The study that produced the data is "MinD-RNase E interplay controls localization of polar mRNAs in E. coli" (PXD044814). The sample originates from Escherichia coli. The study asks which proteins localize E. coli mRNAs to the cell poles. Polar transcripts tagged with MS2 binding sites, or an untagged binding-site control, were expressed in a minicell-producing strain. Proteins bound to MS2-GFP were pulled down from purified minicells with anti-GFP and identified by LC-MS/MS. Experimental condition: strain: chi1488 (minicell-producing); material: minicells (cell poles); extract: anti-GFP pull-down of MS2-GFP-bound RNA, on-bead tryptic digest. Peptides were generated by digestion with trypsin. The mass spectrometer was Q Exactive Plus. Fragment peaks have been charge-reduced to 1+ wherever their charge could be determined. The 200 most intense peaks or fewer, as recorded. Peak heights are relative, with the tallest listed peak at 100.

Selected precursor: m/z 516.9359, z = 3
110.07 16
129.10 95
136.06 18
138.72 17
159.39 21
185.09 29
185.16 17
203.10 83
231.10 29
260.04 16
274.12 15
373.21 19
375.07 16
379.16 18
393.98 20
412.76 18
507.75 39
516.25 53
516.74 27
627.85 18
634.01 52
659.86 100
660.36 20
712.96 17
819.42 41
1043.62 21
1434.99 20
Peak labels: 1043.62 = y9 | 659.86 = y11^2 +M(ox)Q | 231.10 = b2 +TE | 129.10 = y1-H2O | 627.85 = y11-CH4SO^2 | 203.10 = a2 | 660.36 = y11^2+i
Sequence: TEM(ox)QDELVKLQAK - possible, 60% or none of these - possible, 40%
Measured neutral mass: 1547.786 Da